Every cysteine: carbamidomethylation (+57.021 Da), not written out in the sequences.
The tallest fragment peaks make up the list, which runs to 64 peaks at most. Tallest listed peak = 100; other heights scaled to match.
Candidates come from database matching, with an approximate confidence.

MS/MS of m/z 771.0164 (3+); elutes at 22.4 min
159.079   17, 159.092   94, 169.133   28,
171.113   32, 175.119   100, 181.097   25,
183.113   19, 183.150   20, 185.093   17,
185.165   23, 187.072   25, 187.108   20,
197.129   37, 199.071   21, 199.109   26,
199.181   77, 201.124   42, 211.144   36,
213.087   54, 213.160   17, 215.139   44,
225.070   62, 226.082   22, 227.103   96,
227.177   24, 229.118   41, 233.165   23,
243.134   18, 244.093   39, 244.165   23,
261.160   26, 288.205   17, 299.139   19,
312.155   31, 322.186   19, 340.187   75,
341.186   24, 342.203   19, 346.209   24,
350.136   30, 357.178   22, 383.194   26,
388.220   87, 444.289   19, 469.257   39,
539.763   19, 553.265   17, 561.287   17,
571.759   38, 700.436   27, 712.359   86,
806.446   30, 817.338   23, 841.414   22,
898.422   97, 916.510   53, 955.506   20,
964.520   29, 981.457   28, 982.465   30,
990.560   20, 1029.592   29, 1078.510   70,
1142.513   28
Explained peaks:
- 159.092: Imm-W
- 175.119: y1
- 201.124: a2
- 226.082: internal-GEG-H2O
- 229.118: b2
- 244.093: internal-GEG
- 322.186: y2
- 340.187: internal-PEL
- 342.203: internal-ELV
- 469.257: y3
- 539.763: y9-CH4SO^2+
- 571.759: y9^2+
- 712.359: b7
- 898.422: y7
- 981.457: y8-CH4SO
- 982.465: y8-CH4SO 13C
- 1078.510: y9-CH4SO
- 1142.513: y9
Best hit: LDGSPELVNEDPM[Oxidation]GEGWFFR, 90%
Mods: oxidation on M13
Mass error: +0.5 ppm
Explained intensity: 39%
Backbone bonds with an ion: 7 of 19
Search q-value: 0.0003
Precursor neutral mass: 2310.027 Da

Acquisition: Digestion: trypsin. Fragmentation by HCD; spectra measured on Q Exactive.